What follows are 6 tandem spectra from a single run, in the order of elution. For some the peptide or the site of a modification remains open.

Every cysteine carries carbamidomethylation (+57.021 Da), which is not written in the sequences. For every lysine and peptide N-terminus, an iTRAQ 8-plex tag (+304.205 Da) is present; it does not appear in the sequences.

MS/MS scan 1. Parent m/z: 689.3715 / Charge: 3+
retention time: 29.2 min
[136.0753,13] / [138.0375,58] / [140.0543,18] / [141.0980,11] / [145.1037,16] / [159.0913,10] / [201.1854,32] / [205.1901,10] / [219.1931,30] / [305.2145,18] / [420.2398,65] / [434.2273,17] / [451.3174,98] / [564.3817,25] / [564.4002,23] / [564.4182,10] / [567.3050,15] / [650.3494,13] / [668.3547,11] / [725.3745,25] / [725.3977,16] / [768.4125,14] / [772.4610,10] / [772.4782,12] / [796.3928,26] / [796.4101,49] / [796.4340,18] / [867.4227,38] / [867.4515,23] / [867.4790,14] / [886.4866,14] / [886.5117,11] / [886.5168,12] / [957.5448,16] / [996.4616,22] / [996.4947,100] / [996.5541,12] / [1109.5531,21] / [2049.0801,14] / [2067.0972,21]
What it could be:
1) AYTPVCIANHIHLPR	likely
Observed mass: 2065.093 Da
Explained peaks: 772.4610 (y6+), 886.5117 (y7+), 957.5448 (y8+), 996.4947 (b6+), 136.0753 (imm(Y)), 305.2145 (tag ion)

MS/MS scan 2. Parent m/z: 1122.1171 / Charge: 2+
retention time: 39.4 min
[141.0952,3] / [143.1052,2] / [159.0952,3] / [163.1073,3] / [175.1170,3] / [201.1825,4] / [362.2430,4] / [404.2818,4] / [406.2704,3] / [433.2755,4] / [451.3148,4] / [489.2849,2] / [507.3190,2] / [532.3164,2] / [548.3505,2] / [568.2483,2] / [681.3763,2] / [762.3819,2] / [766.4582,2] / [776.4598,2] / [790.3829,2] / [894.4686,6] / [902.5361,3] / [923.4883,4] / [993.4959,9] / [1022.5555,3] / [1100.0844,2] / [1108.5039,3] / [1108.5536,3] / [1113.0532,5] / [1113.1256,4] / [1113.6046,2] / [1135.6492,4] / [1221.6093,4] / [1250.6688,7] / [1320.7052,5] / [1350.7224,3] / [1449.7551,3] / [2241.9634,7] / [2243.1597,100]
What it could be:
1) TTSSLEVIDVSNNFISGR	very likely
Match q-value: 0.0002
Observed mass: 2242.220 Da
Order not fixed by the main ion series: T1-S4, V10-G17
Explained peaks: 175.1170 (y1+), 993.4959 (y9+), 1108.5536 (y10+), 1221.6093 (y11+), 1320.7052 (y12+), 1449.7551 (y13+), 681.3763 (b4+), 923.4883 (b6+), 1022.5555 (b7+), 1135.6492 (b8+), 1250.6688 (b9+), 790.3829 (y7-NH3+), 489.2849 (b2-H2O+), 776.4598 (b5-H2O+), 2243.1597 (precursor+)

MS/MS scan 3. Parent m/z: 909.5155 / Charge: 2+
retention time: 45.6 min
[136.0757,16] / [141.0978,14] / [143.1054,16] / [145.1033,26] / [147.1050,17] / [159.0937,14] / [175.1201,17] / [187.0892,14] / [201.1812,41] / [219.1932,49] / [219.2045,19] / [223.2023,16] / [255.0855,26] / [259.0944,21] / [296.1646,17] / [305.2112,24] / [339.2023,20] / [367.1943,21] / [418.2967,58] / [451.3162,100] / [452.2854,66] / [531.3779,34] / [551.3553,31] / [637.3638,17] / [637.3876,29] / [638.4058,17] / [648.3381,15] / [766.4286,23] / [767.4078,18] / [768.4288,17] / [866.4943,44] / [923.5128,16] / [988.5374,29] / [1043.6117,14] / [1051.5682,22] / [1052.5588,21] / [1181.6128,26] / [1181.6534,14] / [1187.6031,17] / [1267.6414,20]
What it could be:
1) FVSEVWEWK	near certain
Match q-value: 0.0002
Observed mass: 1817.016 Da
Order not fixed by the main ion series: S3-E4
Explained peaks: 451.3162 (y1+), 637.3876 (y2+), 766.4286 (y3+), 1051.5682 (y5+), 1267.6414 (y7+), 452.2854 (b1+), 551.3553 (b2+), 767.4078 (b4+), 866.4943 (b5+), 1052.5588 (b6+), 1181.6128 (b7+), 159.0937 (imm(W)), 305.2112 (tag ion)

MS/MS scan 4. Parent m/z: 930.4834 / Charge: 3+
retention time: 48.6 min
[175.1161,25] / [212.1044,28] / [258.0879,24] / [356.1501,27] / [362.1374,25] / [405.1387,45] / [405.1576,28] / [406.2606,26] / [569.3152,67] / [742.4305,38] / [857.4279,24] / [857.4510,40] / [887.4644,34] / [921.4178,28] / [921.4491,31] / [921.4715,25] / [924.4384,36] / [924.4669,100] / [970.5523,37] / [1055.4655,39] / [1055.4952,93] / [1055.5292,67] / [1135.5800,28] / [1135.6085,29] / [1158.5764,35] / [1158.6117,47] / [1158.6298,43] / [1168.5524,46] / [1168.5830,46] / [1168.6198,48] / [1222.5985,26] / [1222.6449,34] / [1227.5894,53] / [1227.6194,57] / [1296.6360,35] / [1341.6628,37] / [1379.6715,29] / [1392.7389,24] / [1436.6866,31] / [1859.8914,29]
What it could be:
1) TYPEEMIQTGISTIDVM(ox)NSIAR	near certain
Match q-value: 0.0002
Observed mass: 2788.428 Da
Order not fixed by the main ion series: P3-E5, G10-I11, T13-I14, D15-A21
Explained peaks: 175.1161 (y1+), 921.4491 (y8+), 1135.5800 (y10+), 1222.5985 (y11+), 1392.7389 (y13+), 406.2606 (b1+), 569.3152 (b2+), 924.4669 (b5+), 1055.4952 (b6+), 1168.5830 (b7+), 1296.6360 (b8+), 857.4510 (y8-CH4SO+), 1158.6117 (y11-CH4SO+), 1379.6715 (b9-H2O+), 1436.6866 (b10-H2O+), 362.1374 (internal DVM(ox))

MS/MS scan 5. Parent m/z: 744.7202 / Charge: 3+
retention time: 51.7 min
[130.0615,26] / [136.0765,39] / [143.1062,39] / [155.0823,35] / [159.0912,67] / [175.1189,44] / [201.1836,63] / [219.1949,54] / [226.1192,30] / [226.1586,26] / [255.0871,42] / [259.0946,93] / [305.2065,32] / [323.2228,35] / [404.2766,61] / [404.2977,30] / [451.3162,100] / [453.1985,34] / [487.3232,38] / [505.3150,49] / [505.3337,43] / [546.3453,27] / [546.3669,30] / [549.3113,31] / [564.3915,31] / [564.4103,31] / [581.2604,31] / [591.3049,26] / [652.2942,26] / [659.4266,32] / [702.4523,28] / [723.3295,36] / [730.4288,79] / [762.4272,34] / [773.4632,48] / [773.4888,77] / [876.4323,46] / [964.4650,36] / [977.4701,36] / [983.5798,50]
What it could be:
1) GLLNAIDAPNDAVDNFLR	toss-up
Observed mass: 2231.139 Da
Explained peaks: 175.1189 (y1+), 549.3113 (y4+), 702.4523 (b4+), 773.4888 (b5+), 983.5798 (b7-H2O+)

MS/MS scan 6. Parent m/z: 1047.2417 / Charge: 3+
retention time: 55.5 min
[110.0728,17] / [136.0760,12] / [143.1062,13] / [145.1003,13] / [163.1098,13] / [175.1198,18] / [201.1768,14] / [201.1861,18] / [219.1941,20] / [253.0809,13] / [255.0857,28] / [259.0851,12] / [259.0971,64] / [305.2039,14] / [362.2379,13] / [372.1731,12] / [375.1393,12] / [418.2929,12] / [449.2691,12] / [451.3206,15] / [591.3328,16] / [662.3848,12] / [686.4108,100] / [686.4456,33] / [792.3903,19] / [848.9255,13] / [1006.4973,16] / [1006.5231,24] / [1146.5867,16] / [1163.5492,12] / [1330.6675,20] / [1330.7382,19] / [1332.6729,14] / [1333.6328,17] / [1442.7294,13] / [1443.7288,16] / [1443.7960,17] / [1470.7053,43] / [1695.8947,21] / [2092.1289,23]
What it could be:
1) GSAAAETNPTEHLLLALEESDPTSLLR	very likely
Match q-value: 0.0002
Observed mass: 3138.703 Da
Order not fixed by the main ion series: E6-N8, P9-E11, A16-D21, P22-L26
Explained peaks: 175.1198 (y1+), 686.4108 (y6+), 1330.6675 (y12+), 1443.7960 (y13+), 362.2379 (b1+), 449.2691 (b2+), 591.3328 (b4+), 662.3848 (b5+), 1006.5231 (b8+), 1333.6328 (b11+), 1470.7053 (b12+), 792.3903 (b13++), 110.0728 (imm(H))

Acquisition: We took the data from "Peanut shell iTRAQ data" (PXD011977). Biological source: Arachis hypogaea. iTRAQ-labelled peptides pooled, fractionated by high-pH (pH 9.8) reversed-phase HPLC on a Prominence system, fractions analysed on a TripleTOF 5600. Experimental condition: run type: fraction series; material: shell; extract: high-pH reversed-phase peptide fraction; itraq channels: mixed treatment conditions. Peptides were generated by digestion with trypsin. The spectra were recorded on TripleTOF 5600.